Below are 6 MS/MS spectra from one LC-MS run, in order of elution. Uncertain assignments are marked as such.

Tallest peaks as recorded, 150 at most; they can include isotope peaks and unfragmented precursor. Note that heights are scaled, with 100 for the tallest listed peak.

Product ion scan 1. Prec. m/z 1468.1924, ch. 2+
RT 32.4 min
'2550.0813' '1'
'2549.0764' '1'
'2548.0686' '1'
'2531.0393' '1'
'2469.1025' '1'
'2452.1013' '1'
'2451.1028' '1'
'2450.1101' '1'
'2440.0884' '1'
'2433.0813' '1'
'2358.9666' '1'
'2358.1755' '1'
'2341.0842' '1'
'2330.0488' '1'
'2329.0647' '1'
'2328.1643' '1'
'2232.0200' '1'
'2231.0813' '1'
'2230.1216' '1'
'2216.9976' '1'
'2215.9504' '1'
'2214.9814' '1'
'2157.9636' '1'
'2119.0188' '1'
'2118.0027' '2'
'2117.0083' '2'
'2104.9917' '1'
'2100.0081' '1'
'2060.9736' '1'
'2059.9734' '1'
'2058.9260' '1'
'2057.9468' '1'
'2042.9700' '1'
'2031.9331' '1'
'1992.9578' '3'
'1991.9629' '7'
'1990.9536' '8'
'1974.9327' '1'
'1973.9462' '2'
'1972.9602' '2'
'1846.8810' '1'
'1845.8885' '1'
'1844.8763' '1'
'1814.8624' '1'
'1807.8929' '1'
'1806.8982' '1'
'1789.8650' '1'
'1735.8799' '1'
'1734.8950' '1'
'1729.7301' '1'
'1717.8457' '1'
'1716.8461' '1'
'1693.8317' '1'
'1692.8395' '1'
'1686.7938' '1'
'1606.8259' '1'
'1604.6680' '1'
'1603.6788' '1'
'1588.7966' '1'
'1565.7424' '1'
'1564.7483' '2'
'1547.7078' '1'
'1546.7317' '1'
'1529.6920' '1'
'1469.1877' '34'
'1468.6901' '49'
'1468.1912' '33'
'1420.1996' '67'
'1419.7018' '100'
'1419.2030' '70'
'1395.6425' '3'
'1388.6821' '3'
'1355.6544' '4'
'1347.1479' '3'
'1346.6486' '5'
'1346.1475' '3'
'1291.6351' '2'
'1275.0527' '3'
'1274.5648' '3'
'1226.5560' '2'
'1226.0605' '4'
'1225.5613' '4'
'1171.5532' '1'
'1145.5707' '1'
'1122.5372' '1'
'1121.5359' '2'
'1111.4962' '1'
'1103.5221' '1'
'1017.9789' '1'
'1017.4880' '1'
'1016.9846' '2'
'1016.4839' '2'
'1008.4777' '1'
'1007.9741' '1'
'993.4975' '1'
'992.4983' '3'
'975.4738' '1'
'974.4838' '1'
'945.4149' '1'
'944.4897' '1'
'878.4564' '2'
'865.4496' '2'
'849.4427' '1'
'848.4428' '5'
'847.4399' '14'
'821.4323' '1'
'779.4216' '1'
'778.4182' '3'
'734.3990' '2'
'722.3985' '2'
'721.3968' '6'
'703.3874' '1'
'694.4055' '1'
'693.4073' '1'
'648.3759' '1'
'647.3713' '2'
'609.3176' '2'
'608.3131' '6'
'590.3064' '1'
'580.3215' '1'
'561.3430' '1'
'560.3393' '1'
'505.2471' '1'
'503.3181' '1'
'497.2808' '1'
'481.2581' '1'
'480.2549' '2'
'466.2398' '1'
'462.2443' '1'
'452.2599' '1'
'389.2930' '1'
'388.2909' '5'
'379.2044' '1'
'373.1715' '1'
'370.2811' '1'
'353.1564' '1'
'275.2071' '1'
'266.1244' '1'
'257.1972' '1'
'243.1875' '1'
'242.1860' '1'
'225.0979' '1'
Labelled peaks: 225.0979 -> int(SH), 242.1860 -> int(LK), 243.1875 -> int(LK) isotope, 257.1972 -> y2-H2O, 266.1244 -> int(HQ), 275.2071 -> y2, 353.1564 -> int(SHQ), 370.2811 -> y3-H2O, 373.1715 -> int(SGDL), 388.2909 -> y3, 389.2930 -> y3 isotope, 452.2599 -> a5, 462.2443 -> b5-H2O, 466.2398 -> int(LSHQ), 480.2549 -> b5, 481.2581 -> b5 isotope, 503.3181 -> y4, 560.3393 -> y5, 561.3430 -> y5 isotope, 580.3215 -> a6, 590.3064 -> b6-H2O, 608.3131 -> b6, 609.3176 -> b6 isotope, 647.3713 -> y6, 648.3759 -> y6 isotope, 693.4073 -> a7, 694.4055 -> a7 isotope, 703.3874 -> b7-H2O, 721.3968 -> b7, 722.3985 -> b7 isotope, 734.3990 -> y7, 778.4182 -> b8, 779.4216 -> b8 isotope, 821.4323 -> y8, 847.4399 -> b9-H3PO4, 848.4428 -> b9-H3PO4 isotope, 849.4427 -> b9-H3PO4 2nd isotope, 878.4564 -> y9, 944.4897 -> b10-H3PO4, 945.4149 -> b9, 974.4838 -> y10-H2O, 975.4738 -> y10-NH3, 992.4983 -> y10, 993.4975 -> y10 isotope, 1103.5221 -> y11-H2O, 1111.4962 -> b11-H2O, 1121.5359 -> y11, 1122.5372 -> y11 isotope, 1145.5707 -> b12-H3PO4, 1225.5613 -> b25-H3PO4^2+, 1226.0605 -> b25-H3PO4^2+ isotope, 1226.5560 -> b25-H3PO4^2+ 2nd isotope, 1291.6351 -> y25-H3PO4^2+, 1346.1475 -> b27-H3PO4^2+, 1346.6486 -> b27-H3PO4^2+ isotope, 1347.1479 -> b27-H3PO4^2+ 2nd isotope, 1388.6821 -> b14-H3PO4, 1419.2030 -> parent-H3PO4^2+, 1419.7018 -> parent-H3PO4^2+ isotope, 1420.1996 -> parent-H3PO4^2+ 2nd isotope, 1468.1912 -> parent^2+, 1468.6901 -> parent^2+ isotope, 1469.1877 -> parent^2+ 2nd isotope, 1546.7317 -> y15-H2O, 1547.7078 -> y15-NH3, 1564.7483 -> y15, 1565.7424 -> y15 isotope, 1588.7966 -> b16-H3PO4, 1686.7938 -> b16, 1692.8395 -> y16, 1693.8317 -> y16 isotope, 1716.8461 -> b17-H3PO4, 1717.8457 -> b17-H3PO4 isotope, 1789.8650 -> y17-NH3, 1806.8982 -> y17, 1807.8929 -> y17 isotope, 1845.8885 -> b18-H3PO4, 1846.8810 -> b18-H3PO4 isotope, 1972.9602 -> y19-H2O, 1990.9536 -> y19, 1991.9629 -> y19 isotope, 1992.9578 -> y19 2nd isotope, 2059.9734 -> y20-H3PO4, 2060.9736 -> y20-H3PO4 isotope, 2117.0083 -> y21-H3PO4, 2118.0027 -> y21-H3PO4 isotope, 2119.0188 -> y21-H3PO4 2nd isotope, 2157.9636 -> y20, 2214.9814 -> y21, 2433.0813 -> b24, 2450.1101 -> b25-H3PO4, 2451.1028 -> b25-H3PO4 isotope, 2452.1013 -> b25-H3PO4 2nd isotope, 2531.0393 -> b25-NH3, 2548.0686 -> b25, 2549.0764 -> b25 isotope, 2550.0813 -> b25 2nd isotope
Hits:
- AALSHQLGS[Phospho]PSNKDSLQENGSSSGDLKK (likely)
- AALSHQLGSPS[Phospho]NKDSLQENGSSSGDLKK (long shot)
Positional isomers that this scan does not fully resolve.

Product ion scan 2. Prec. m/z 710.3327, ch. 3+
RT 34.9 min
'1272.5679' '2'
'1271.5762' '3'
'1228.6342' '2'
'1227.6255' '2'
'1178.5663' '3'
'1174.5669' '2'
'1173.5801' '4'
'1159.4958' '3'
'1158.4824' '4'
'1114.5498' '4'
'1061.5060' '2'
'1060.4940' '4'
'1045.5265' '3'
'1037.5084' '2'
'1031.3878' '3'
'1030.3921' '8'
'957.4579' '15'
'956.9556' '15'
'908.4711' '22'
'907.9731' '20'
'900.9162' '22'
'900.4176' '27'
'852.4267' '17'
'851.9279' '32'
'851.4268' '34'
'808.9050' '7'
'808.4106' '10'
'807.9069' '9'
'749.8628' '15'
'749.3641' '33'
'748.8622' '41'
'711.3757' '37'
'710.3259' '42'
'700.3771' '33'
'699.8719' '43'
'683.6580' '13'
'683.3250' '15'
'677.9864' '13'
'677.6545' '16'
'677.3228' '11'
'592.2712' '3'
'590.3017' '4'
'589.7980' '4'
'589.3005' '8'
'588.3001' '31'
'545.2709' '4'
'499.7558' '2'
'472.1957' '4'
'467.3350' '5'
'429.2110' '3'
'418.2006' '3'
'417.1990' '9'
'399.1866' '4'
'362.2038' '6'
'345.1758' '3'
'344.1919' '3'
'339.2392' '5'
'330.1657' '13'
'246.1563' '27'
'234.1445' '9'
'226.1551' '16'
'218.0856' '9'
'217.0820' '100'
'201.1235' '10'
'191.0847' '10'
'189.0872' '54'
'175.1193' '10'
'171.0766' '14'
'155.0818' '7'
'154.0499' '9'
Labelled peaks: 189.0872 -> a2, 201.1235 -> int(IS), 217.0820 -> b2, 218.0856 -> b2 isotope, 226.1551 -> int(PK), 234.1445 -> y2, 330.1657 -> b3, 339.2392 -> int(PKL), 344.1919 -> y3-H2O, 345.1758 -> y3-NH3, 362.2038 -> y3, 399.1866 -> b4-H2O, 417.1990 -> b4, 418.2006 -> b4 isotope, 467.3350 -> int(PKLK), 588.3001 -> y5, 589.3005 -> y5 isotope, 590.3017 -> y5 2nd isotope, 699.8719 -> y13-H3PO4^2+, 700.3771 -> y13-H3PO4^2+ isotope, 748.8622 -> y13^2+, 749.3641 -> y13^2+ isotope, 749.8628 -> y13^2+ 2nd isotope, 807.9069 -> y15-H3PO4^2+, 808.4106 -> y15-H3PO4^2+ isotope, 808.9050 -> y15-H3PO4^2+ 2nd isotope, 851.4268 -> y16-H3PO4^2+, 851.9279 -> y16-H3PO4^2+ isotope, 852.4267 -> y16-H3PO4^2+ 2nd isotope, 900.4176 -> y16^2+, 900.9162 -> y16^2+ isotope, 907.9731 -> y17-H3PO4^2+, 908.4711 -> y17-H3PO4^2+ isotope, 956.9556 -> y17^2+, 957.4579 -> y17^2+ isotope, 1030.3921 -> y9, 1031.3878 -> y9 isotope, 1158.4824 -> y10, 1159.4958 -> y10 isotope, 1271.5762 -> y11
Hits:
- SEISTDPKLKSGMS[Phospho]PEQSK (very likely)
- SEISTDPKLKS[Phospho]GMSPEQSK (long shot)
Positional isomers that this scan does not fully resolve.
PTMs: phosphorylation on S14
Chemical formula: C85H146N23O36PS
Precursor error: +0.2 ppm

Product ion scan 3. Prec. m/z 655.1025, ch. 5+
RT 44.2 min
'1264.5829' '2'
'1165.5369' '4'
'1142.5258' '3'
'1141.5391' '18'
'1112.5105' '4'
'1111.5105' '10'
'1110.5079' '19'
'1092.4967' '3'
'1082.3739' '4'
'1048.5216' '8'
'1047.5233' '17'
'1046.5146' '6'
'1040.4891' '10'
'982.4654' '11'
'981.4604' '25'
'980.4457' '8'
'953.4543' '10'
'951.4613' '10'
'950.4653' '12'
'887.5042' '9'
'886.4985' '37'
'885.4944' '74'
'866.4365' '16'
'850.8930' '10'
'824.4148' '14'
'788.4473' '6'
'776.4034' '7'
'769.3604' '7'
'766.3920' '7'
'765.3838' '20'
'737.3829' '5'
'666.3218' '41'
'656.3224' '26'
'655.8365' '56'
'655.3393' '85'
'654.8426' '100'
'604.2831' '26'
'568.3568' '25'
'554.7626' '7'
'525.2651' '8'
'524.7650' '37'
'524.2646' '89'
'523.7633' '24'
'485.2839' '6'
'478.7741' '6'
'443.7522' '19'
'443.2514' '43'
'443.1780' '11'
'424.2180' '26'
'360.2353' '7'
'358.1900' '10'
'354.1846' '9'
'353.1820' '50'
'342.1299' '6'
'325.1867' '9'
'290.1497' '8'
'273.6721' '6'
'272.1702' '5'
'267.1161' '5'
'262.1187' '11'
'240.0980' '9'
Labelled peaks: none made
Hits: unidentified

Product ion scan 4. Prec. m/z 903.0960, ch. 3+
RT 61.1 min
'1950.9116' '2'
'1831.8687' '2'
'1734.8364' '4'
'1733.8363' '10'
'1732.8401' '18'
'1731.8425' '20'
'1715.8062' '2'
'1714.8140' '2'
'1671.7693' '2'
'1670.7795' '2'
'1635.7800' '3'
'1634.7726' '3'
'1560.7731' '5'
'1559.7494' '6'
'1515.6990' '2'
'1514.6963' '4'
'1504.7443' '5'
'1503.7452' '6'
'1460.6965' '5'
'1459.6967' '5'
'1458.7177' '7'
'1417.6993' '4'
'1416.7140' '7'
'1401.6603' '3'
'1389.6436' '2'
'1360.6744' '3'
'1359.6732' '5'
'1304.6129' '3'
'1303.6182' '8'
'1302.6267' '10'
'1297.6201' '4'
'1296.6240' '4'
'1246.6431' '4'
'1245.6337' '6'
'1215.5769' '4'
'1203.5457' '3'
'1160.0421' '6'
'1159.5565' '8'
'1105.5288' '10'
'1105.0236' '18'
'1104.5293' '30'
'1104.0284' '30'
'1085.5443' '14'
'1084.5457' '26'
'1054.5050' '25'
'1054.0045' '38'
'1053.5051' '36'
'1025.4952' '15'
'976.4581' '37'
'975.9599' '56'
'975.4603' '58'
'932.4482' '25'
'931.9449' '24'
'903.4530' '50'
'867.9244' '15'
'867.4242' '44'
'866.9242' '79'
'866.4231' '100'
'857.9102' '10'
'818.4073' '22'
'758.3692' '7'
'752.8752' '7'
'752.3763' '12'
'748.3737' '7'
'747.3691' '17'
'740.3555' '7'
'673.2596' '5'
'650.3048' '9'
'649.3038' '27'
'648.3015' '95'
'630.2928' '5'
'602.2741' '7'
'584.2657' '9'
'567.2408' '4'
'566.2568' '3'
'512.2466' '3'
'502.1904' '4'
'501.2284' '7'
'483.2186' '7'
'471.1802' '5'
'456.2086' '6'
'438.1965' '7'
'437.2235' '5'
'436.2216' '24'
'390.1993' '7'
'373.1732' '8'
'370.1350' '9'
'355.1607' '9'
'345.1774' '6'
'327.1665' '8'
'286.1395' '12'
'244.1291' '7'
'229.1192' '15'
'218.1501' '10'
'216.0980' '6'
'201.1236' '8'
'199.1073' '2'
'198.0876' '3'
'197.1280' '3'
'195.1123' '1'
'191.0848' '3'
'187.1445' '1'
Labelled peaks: none made
Hits: no peptide assigned

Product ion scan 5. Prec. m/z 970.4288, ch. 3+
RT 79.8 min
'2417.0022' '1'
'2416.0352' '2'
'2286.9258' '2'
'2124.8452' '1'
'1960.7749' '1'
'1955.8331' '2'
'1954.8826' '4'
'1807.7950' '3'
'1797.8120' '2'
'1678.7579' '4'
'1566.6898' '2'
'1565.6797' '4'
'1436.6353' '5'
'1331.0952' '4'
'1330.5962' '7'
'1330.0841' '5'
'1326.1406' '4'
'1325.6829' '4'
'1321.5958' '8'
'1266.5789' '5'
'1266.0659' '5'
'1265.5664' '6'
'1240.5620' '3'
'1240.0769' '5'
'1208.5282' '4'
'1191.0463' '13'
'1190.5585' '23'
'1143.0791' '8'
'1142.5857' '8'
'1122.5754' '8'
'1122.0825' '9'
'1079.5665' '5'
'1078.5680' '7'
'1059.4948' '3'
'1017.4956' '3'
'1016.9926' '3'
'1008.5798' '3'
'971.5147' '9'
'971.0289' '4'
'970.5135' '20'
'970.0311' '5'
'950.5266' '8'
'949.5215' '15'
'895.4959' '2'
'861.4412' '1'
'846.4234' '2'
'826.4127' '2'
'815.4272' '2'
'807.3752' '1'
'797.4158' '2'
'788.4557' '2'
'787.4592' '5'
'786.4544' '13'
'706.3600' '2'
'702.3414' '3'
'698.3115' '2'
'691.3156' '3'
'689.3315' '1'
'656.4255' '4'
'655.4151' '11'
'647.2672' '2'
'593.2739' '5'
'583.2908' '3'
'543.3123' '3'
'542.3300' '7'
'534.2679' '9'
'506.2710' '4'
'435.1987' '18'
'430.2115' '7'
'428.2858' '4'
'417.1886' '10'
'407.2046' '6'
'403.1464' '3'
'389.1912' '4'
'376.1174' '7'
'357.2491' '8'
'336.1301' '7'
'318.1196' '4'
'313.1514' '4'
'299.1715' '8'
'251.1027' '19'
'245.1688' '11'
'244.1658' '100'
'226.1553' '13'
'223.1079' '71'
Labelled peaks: 223.1079 -> a2, 226.1553 -> y2-H2O, 244.1658 -> y2, 245.1688 -> y2 isotope, 251.1027 -> b2, 299.1715 -> int(LNA), 357.2491 -> y3, 403.1464 -> int(EDSA), 428.2858 -> y4, 430.2115 -> int(MLNA), 542.3300 -> y5, 655.4151 -> y6, 786.4544 -> y7, 787.4592 -> y7 isotope, 788.4557 -> y7 2nd isotope, 949.5215 -> y8, 950.5266 -> y8 isotope, 1078.5680 -> y9, 1079.5665 -> y9 isotope, 1265.5664 -> y23^2+, 1266.0659 -> y23^2+ isotope, 1321.5958 -> y24-NH3^2+, 1330.0841 -> y24^2+, 1330.5962 -> y24^2+ isotope, 1331.0952 -> y24^2+ 2nd isotope, 1954.8826 -> y17-NH3, 1960.7749 -> b18
Hits:
- SYED[Dehydrated]CTSGIM[Oxidation]EDSAIKCEYMLNAIPK (long shot)
- SYEDCTS[Dehydrated]GIM[Oxidation]EDSAIKCEYMLNAIPK (long shot)
- SYEDCTSGIM[Oxidation]E[Dehydrated]DSAIKCEYMLNAIPK (long shot)
- SYEDCTSGIM[Oxidation]ED[Dehydrated]SAIKCEYMLNAIPK (long shot)
Positional isomers that this scan does not fully resolve.

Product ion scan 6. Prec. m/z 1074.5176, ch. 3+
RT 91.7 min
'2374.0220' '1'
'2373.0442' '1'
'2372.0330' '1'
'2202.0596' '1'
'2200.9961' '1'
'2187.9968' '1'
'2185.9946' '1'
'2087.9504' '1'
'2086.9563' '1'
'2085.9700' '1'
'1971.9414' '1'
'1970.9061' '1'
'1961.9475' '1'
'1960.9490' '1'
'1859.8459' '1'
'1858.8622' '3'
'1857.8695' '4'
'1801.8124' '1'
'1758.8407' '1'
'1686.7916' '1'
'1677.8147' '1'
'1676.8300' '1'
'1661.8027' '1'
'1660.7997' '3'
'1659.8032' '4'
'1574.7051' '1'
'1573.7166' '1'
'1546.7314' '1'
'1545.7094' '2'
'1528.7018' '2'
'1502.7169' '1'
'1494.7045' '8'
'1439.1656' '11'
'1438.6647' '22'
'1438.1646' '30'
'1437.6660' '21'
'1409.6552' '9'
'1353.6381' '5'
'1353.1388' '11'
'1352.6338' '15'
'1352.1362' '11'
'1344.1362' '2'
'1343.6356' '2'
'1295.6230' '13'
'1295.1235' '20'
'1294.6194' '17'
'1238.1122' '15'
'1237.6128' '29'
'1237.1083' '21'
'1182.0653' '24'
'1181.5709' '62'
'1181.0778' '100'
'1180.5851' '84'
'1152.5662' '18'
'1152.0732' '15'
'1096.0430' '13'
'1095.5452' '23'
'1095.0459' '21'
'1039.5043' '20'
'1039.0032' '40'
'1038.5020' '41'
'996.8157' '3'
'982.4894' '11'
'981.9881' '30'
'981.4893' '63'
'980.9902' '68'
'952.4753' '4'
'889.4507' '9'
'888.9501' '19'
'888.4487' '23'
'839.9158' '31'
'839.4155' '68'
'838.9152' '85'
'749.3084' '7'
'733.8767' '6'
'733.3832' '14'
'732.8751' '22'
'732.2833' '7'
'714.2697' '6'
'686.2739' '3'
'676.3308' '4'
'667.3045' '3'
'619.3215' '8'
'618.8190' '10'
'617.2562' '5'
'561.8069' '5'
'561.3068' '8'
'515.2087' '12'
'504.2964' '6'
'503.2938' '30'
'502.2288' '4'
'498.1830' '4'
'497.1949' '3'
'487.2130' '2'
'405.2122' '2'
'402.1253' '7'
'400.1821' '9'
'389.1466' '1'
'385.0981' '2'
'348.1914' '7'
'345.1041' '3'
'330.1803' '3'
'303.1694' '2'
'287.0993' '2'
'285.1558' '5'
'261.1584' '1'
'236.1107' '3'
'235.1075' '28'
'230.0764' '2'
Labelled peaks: 230.0764 -> int(ND), 235.1075 -> b2, 236.1107 -> b2 isotope, 261.1584 -> int(FL), 285.1558 -> int(LGN), 287.0993 -> int(GND), 330.1803 -> b3-H2O, 345.1041 -> int(NDD), 348.1914 -> b3, 400.1821 -> int(LGND), 402.1253 -> int(GNDD), 405.2122 -> b4, 502.2288 -> b5-NH3, 503.2938 -> y5, 504.2964 -> y5 isotope, 561.3068 -> y10^2+, 561.8069 -> y10^2+ isotope, 617.2562 -> b6-NH3, 618.8190 -> y11^2+, 619.3215 -> y11^2+ isotope, 676.3308 -> y12^2+, 732.2833 -> b7-NH3, 732.8751 -> y13^2+, 733.3832 -> y13^2+ isotope, 749.3084 -> b7, 838.9152 -> y15^2+, 839.4155 -> y15^2+ isotope, 839.9158 -> y15^2+ 2nd isotope, 888.4487 -> y16^2+, 888.9501 -> y16^2+ isotope, 889.4507 -> y16^2+ 2nd isotope, 952.4753 -> y17^2+, 980.9902 -> y18^2+, 981.4893 -> y18^2+ isotope, 981.9881 -> y18^2+ 2nd isotope, 982.4894 -> y18^2+ 3rd isotope, 1038.5020 -> y19^2+, 1039.0032 -> y19^2+ isotope, 1039.5043 -> y19^2+ 2nd isotope, 1095.0459 -> y20^2+, 1095.5452 -> y20^2+ isotope, 1096.0430 -> y20^2+ 2nd isotope, 1152.0732 -> y21^2+, 1152.5662 -> y21^2+ isotope, 1180.5851 -> y22^2+, 1181.0778 -> y22^2+ isotope, 1181.5709 -> y22^2+ 2nd isotope, 1182.0653 -> y22^2+ 3rd isotope, 1237.1083 -> y23^2+, 1237.6128 -> y23^2+ isotope, 1238.1122 -> y23^2+ 2nd isotope, 1294.6194 -> y24^2+, 1295.1235 -> y24^2+ isotope, 1295.6230 -> y24^2+ 2nd isotope, 1343.6356 -> y25-NH3^2+, 1344.1362 -> y25-NH3^2+ isotope, 1352.1362 -> y25^2+, 1352.6338 -> y25^2+ isotope, 1353.1388 -> y25^2+ 2nd isotope, 1353.6381 -> y25^2+ 3rd isotope, 1437.6660 -> y27^2+, 1438.1646 -> y27^2+ isotope, 1438.6647 -> y27^2+ 2nd isotope, 1439.1656 -> y27^2+ 3rd isotope, 1528.7018 -> b15-NH3, 1545.7094 -> b15, 1659.8032 -> y15-NH3, 1660.7997 -> y15-NH3 isotope, 1661.8027 -> y15-NH3 2nd isotope, 1676.8300 -> y15
Hits:
- SFLGNDDIGNLDGQVPDLDDLARYDTGAVR (likely)

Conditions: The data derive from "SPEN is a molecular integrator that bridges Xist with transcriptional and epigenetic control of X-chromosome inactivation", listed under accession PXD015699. The biological source of the sample is Mus musculus. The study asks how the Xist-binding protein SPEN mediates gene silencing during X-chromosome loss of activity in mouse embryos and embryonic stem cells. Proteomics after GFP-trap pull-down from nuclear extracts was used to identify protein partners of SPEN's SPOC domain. Sample details: material: nuclear extract; extract: GFP-trap immunoprecipitate. Proteolysis was carried out with trypsin. The spectra come from Q Exactive HF-X, and fragmentation was by HCD.